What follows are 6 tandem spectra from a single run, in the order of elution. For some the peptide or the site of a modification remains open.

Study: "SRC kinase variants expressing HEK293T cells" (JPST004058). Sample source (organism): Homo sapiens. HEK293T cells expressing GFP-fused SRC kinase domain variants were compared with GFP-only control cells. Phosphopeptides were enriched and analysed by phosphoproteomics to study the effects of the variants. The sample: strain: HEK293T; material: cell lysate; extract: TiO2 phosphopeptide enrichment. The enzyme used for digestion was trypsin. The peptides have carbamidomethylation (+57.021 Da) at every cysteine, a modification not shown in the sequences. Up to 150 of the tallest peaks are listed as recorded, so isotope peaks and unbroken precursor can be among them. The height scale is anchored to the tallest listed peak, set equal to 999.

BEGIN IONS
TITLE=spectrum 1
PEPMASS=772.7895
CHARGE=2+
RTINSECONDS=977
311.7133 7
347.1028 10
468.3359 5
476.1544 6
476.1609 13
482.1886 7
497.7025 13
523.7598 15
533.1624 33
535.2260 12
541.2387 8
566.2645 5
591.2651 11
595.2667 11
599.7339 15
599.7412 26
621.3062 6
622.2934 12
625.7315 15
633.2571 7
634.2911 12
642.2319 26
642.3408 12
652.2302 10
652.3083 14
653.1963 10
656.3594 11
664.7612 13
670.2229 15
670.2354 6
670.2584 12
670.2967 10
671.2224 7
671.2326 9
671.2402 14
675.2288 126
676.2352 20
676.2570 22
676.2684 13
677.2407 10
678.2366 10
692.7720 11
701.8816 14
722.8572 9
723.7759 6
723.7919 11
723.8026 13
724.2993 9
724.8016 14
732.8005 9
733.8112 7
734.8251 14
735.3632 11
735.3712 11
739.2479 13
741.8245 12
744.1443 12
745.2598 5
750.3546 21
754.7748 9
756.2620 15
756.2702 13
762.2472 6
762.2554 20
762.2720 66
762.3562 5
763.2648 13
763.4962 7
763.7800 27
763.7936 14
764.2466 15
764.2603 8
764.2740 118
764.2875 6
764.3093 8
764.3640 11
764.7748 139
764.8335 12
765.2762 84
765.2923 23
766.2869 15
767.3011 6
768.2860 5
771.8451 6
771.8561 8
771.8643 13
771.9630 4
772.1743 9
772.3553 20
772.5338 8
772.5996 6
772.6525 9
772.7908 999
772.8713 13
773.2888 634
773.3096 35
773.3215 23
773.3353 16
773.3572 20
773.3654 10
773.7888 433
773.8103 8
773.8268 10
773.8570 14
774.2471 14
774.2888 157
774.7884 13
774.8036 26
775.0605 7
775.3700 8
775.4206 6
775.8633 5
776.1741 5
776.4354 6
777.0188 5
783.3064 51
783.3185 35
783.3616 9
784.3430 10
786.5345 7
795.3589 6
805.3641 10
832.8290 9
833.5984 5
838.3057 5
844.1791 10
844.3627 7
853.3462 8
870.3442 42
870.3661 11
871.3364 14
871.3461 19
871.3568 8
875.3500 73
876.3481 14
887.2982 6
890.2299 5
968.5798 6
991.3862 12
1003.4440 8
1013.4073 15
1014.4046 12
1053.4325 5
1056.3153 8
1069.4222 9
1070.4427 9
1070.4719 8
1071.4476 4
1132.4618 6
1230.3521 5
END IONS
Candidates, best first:
1. CGEEGHLSPY[Phospho]CR (99%)
Mods: phosphorylation on Y10 | Bonds covered: 7 of 11 | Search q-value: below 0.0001 | Organism: Homo sapiens
Peak labels:
675.2288 y4
762.2720 y5 +S
875.3500 y6 +L
1069.4222 y8 +GH
535.2260 y8++
599.7412 y9++ +E
692.7720 y11++ +GE
347.1028 b3 +CGE
476.1544 b4 +E
533.1624 b5 +G
670.2229 b6 +H
783.3064 b7 +L
870.3442 b8 +S
497.7025 y7-H2O++
765.2923 b7-H2O
642.2319 a6
723.8026 precursor-H3PO4++
763.7800 precursor-H2O++
764.2740 precursor-NH3++
772.7908 precursor++
676.2352 y4 isotope
677.2407 y4 2nd isotope
724.2993 precursor-H3PO4++ isotope
724.8016 precursor-H3PO4++ 2nd isotope
773.2888 precursor++ isotope
871.3461 b8 isotope
876.3481 y6 isotope

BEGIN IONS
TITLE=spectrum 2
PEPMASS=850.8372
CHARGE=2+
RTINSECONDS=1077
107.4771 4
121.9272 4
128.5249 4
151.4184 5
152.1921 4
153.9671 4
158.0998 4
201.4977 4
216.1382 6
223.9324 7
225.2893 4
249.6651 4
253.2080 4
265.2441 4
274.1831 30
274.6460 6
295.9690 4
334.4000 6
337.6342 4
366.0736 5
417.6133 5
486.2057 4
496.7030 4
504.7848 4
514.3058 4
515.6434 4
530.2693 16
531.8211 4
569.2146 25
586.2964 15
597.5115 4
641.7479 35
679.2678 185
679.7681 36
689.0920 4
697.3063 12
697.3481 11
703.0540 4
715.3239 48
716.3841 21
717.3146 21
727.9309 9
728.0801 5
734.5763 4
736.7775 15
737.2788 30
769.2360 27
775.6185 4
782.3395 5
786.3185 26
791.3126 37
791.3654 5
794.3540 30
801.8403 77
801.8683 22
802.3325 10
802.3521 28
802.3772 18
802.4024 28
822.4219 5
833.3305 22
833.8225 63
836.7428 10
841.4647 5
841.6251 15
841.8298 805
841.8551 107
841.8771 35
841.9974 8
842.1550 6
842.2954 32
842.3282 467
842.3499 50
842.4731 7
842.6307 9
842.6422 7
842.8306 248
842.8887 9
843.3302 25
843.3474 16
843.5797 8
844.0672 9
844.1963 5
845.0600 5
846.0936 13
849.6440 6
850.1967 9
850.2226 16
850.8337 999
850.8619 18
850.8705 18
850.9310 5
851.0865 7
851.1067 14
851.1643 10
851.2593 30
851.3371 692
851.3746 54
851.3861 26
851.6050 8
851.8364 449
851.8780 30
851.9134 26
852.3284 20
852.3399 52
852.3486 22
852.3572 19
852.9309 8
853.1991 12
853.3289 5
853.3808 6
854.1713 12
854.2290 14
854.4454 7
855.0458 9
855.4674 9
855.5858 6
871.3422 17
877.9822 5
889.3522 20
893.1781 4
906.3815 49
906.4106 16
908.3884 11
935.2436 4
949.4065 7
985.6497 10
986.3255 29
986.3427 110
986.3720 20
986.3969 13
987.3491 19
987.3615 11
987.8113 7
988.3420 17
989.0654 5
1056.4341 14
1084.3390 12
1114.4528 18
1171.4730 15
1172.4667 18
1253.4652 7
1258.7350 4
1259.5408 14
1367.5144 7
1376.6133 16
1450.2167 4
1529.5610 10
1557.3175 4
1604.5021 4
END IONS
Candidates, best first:
1. EVDGEGKPY[Phospho]Y[Phospho]EVR (99%)
Mods: phosphorylation on Y9 and phosphorylation on Y10 | Bonds covered: 7 of 12 | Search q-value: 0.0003 | Organism: Homo sapiens
Peak labels:
274.1831 y2 +VR
986.3427 y6
1114.4528 y7 +K
1171.4730 y8 +G
679.2678 y10++ +GE
736.7775 y11++ +D
786.3185 y12++ +V
715.3239 b7
641.7479 y9-H2O++
569.2146 b6-H2O
697.3063 b7-H2O
794.3540 b8-H2O
801.8403 precursor-H3PO4++
841.8298 precursor-H2O++
850.8337 precursor++
679.7681 y10++ isotope
987.3491 y6 isotope
1172.4667 y8 isotope

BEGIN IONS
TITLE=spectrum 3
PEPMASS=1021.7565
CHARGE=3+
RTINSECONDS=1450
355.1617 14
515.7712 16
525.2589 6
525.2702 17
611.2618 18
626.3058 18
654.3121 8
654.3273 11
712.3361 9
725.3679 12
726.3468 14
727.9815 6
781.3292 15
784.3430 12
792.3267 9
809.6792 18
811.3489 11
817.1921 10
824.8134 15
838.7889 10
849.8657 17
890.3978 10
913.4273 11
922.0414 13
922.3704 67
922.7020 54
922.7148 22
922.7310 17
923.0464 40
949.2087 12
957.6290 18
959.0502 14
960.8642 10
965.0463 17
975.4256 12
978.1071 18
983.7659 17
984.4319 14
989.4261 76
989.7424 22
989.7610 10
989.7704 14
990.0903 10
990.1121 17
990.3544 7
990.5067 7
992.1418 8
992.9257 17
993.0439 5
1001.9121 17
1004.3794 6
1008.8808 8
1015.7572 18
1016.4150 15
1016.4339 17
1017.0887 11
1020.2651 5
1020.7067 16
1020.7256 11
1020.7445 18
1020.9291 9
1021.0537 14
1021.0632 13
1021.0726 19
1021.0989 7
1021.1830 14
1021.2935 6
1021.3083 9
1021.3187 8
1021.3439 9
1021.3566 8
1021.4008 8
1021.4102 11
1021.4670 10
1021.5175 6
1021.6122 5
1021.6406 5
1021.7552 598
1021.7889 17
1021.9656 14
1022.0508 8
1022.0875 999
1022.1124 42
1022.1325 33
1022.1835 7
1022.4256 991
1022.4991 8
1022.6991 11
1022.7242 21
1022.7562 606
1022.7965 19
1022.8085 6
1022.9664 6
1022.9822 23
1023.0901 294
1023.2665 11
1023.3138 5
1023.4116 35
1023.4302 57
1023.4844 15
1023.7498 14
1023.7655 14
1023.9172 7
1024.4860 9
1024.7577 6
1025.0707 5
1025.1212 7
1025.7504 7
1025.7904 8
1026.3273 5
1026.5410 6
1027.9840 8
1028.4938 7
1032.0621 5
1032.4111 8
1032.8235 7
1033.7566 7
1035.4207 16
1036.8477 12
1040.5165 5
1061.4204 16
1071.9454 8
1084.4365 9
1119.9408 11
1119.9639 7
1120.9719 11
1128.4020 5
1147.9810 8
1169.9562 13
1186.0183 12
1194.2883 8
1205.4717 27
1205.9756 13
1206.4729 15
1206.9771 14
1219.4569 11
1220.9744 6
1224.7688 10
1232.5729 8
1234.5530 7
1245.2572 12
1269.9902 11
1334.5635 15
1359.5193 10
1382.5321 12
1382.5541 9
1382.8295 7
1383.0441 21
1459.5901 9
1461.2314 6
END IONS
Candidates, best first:
1. VAEPGAEATSST[Phospho]GEESGS[Phospho]EHPPAVPMHNK (15%)
2. VAEPGAEATSS[Phospho]TGEESGS[Phospho]EHPPAVPMHNK (15%)
3. VAEPGAEATSSTGEES[Phospho]GS[Phospho]EHPPAVPMHNK (15%)
4. VAEPGAEATSST[Phospho]GEES[Phospho]GSEHPPAVPMHNK (10%)
The doubt is over which residue is modified.
Peak labels under the best match:
626.3058 y5
725.3679 y6 +V
990.5067 y9 +PPA
784.3430 y14++
1032.4111 y18++
1205.4717 y22++
1269.9902 y23++ +E
1382.5541 y26++ +PGA
922.0414 y26+++
965.0463 y27+++ +E
525.2702 b6
654.3121 b7 +E
913.4273 b10 +ATS
1169.9562 b23++
1219.4569 b24++ +V
1023.4116 y18-H2O++
1120.9719 b23-H3PO4++
1015.7572 precursor-H2O+++
1021.7552 precursor+++
1205.9756 y22++ isotope
1206.4729 y22++ 2nd isotope
1206.9771 y22++ 3rd isotope
1383.0441 y26++ isotope

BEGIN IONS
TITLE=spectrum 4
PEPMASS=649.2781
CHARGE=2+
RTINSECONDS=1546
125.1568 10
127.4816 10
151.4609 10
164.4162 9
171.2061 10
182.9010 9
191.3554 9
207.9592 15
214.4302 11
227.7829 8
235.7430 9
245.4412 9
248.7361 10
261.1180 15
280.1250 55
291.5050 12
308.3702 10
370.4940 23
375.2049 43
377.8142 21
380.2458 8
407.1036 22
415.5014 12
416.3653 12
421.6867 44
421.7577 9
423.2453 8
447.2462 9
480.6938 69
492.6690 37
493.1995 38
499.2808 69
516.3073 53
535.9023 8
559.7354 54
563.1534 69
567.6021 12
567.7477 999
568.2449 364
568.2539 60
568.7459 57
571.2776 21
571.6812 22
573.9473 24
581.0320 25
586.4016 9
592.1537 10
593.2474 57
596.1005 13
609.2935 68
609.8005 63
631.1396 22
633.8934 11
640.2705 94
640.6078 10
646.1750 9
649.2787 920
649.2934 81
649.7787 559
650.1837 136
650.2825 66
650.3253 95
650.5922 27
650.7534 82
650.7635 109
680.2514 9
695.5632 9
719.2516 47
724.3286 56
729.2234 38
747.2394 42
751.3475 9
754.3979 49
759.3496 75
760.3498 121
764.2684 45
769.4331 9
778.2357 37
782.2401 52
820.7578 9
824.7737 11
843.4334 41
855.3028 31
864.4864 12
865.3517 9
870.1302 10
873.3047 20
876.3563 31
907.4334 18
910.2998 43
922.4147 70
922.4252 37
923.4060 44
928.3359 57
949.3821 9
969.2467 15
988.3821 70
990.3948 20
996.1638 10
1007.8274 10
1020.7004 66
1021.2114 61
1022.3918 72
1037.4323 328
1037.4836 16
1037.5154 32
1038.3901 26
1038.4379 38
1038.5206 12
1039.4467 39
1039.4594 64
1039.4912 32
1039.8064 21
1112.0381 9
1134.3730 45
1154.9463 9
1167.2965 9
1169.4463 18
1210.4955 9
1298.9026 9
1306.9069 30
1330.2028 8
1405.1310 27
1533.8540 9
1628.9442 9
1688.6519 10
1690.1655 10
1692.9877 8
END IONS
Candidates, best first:
1. YPDYY[Phospho]QQIK (95%)
Mods: phosphorylation on Y5 | Bonds covered: 6 of 8 | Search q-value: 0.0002 | Organism: Homo sapiens
Peak labels:
516.3073 y4
759.3496 y5 +Y[Phospho]
922.4147 y6 +Y
1037.4323 y7 +D
567.7477 y8++ +P
261.1180 b2 +YP
782.2401 b5 +DYY[Phospho]
910.2998 b6 +Q
499.2808 y4-NH3
640.2705 precursor-H2O++
649.2787 precursor++
650.1837 int(DYY[Phospho]Q)
747.2394 int(PDYY[Phospho]Q)
568.2449 y8++ isotope
568.2539 y8++ isotope
568.7459 y8++ 2nd isotope
649.7787 precursor++ isotope
650.2825 precursor++ 2nd isotope

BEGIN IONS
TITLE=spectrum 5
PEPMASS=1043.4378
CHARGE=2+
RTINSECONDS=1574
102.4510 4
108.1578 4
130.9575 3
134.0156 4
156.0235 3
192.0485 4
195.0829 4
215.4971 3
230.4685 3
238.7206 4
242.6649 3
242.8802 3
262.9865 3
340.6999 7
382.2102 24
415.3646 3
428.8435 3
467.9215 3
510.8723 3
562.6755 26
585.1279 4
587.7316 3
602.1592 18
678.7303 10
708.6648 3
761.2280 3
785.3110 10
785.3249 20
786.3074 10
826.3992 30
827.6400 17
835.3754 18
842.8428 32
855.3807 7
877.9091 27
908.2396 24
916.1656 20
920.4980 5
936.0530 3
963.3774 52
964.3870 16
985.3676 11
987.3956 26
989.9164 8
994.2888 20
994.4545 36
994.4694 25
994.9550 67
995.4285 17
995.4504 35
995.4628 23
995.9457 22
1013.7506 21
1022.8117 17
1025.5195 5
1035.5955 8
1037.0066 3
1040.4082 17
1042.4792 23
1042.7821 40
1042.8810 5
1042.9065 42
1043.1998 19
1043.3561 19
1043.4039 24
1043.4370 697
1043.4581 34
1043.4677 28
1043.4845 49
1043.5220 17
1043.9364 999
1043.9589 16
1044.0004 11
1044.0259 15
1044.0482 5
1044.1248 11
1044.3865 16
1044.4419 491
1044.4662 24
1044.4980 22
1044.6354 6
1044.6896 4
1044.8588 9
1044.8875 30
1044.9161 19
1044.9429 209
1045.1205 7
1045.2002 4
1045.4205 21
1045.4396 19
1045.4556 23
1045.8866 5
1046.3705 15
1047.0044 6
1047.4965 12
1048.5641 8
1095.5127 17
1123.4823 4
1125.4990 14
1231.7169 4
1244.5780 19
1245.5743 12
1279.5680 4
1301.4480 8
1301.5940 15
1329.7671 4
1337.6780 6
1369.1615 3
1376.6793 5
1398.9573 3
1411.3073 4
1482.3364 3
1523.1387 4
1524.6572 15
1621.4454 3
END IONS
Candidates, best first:
1. RFS[Phospho]DQAGPAIPTSNSY[Phospho]SK (60%)
Peak labels:
963.3774 y8
1244.5780 y11 +PAI
1301.5940 y12 +G
785.3110 b6
1123.4823 b10
1025.5195 b10-H3PO4
877.9091 b16-H3PO4++
1095.5127 a10
994.4545 precursor-H3PO4++
1043.4581 precursor++
964.3870 y8 isotope
994.9550 precursor-H3PO4++ isotope
995.4504 precursor-H3PO4++ 2nd isotope
995.4628 precursor-H3PO4++ 2nd isotope
995.9457 precursor-H3PO4++ 3rd isotope
1245.5743 y11 isotope

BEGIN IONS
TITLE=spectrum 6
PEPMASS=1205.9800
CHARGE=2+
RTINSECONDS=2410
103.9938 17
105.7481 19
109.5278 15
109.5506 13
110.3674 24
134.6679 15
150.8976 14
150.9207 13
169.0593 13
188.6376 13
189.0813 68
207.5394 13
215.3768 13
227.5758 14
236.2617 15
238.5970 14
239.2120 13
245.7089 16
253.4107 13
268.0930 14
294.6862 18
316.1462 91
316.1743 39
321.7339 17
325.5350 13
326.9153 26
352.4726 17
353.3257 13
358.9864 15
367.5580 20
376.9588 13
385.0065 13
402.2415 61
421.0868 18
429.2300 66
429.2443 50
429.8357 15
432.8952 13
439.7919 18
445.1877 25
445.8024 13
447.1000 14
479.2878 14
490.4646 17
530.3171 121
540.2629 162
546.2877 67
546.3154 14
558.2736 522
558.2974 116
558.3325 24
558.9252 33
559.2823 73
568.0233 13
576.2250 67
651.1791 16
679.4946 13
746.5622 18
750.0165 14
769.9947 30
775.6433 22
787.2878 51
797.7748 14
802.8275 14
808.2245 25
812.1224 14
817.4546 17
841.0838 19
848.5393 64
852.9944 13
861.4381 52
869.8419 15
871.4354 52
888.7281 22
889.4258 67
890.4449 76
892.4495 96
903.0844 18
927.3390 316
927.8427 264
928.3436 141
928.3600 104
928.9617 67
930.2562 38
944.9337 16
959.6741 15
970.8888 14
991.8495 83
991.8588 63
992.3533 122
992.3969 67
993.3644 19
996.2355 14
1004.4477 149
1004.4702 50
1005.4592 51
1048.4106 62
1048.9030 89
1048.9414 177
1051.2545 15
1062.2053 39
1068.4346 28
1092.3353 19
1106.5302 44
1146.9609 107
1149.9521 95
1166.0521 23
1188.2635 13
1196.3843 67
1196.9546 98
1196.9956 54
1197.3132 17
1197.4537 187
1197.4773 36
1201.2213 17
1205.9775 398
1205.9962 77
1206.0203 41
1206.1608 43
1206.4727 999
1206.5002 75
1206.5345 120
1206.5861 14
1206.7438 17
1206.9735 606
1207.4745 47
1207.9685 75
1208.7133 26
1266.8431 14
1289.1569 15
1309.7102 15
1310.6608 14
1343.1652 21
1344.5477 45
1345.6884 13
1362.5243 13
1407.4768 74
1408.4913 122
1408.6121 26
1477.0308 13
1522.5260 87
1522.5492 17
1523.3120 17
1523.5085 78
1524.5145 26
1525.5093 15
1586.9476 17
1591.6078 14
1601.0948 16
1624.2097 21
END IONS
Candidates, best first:
1. DTVLEPYADPY[Phospho]Y[Phospho]DYEIER (35%)
2. DTVLEPYADPYY[Phospho]DY[Phospho]EIER (35%)
3. DTVLEPYADPY[Phospho]YDY[Phospho]EIER (20%)
The doubt is over which residue is modified.
Organism: Homo sapiens
Peak labels under the best match:
546.2877 y4
1407.4768 y9
1522.5260 y10 +D
927.3390 y13++ +PYA
991.8588 y14++ +E
1048.4106 y15++ +L
316.1462 b3 +DTV
429.2300 b4 +L
558.2736 b5 +E
889.4258 b8 +PYA
1004.4477 b9 +D
1344.5477 b11 +PY[Phospho]
540.2629 b5-H2O
871.4354 b8-H2O
861.4381 a8
1196.9546 precursor-H2O++
1197.4537 precursor-NH3++
1205.9775 precursor++
927.8427 y13++ isotope
928.3436 y13++ 2nd isotope
992.3533 y14++ isotope
1005.4592 b9 isotope
1048.9030 y15++ isotope
1408.4913 y9 isotope